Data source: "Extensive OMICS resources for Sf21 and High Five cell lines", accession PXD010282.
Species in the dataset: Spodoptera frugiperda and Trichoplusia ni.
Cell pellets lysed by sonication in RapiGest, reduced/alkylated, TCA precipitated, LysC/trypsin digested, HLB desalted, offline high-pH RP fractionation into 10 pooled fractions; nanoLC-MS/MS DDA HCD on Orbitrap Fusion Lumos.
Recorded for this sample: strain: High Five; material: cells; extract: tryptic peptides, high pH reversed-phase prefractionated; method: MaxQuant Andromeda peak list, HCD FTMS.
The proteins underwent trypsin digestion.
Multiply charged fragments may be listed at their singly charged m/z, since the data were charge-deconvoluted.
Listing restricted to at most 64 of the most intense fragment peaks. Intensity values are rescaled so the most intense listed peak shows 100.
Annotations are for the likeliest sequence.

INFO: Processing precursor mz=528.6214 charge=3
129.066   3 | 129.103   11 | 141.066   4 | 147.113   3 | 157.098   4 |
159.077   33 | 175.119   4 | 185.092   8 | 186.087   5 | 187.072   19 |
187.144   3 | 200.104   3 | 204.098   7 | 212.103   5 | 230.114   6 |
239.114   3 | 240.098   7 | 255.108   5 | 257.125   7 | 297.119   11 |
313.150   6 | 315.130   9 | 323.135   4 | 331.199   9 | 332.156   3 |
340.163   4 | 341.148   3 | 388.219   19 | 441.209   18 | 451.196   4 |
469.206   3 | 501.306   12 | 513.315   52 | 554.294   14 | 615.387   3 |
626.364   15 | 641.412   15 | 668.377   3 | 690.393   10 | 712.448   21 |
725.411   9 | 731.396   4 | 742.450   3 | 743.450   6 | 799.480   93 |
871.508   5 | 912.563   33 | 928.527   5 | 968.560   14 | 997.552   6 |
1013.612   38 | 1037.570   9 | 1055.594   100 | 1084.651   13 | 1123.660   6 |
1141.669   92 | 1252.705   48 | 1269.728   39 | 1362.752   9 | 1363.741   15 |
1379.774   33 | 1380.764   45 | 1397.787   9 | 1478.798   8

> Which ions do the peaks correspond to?
ion	m/z
internal GA	129.07
a2	159.08
y1	175.12
internal QG	186.09
b2	187.07
internal AQ	200.10
internal GAT-H2O	212.10
internal GAT	230.11
internal QQ	257.13
b3-H2O	297.12
b3	315.13
y4	513.32
y12-H2O++	626.36
y5	641.41
y13-H2O++	690.39
y6	712.45
y7	799.48
y8	912.56
y9	1013.61
y10	1084.65
y11-H2O	1123.66
y11	1141.67
y12-NH3	1252.71
y12	1269.73
y13-H2O	1379.77
y13-NH3	1380.76
y13	1397.79

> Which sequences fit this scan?
DAQQGATISAKPQIR
Probability: 99%

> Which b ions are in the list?
b2 and b3.

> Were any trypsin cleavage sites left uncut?
It has none.

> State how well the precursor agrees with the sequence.
Against the calculated m/z of 528.6215, the error is -0.2 ppm.